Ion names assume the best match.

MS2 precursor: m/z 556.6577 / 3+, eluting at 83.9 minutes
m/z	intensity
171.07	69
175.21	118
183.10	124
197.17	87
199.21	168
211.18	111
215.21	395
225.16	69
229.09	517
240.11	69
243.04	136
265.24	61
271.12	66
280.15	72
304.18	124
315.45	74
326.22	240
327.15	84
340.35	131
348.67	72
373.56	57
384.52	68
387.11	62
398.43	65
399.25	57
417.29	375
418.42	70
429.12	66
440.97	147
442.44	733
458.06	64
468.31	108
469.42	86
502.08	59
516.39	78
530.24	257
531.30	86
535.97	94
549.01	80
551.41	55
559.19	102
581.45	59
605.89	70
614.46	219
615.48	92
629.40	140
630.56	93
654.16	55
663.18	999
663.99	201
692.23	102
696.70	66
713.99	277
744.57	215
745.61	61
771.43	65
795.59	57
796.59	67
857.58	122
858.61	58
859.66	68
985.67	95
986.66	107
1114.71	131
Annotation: 175.21: y1; 215.21: a2; 225.16: b2-H2O; 243.04: b2; 304.18: y2; 315.45: y5(2+); 326.22: b3-H2O; 417.29: y3; 418.42: y3 isotope; 442.44: y11(3+); 530.24: y4; 531.30: y4 isotope; 549.01: y9-H2O(2+); 614.46: y10(2+); 629.40: y5; 663.18: y11(2+); 744.57: y6; 745.61: y6 isotope; 857.58: y7; 858.61: y7 isotope; 985.67: y8; 1114.71: y9
Assignment: ELTPIEKLDVLIER
How sure: 50%
Other contenders: ELTPLEKLDVLIER (confidence 50%)
The I/L forms fit the peaks equally well.
Measured neutral mass: 1666.951 Da

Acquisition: Organism: Methylorubrum extorquens PA1. Experimental condition: strain: PA1; material: bacterial cells; setting: in planta (Arabidopsis thaliana phyllosphere). The peptides come from proteins digested with trypsin. Data were collected with HCD fragmentation on Orbitrap Fusion. Fragment m/z values are accurate only to about 0.5.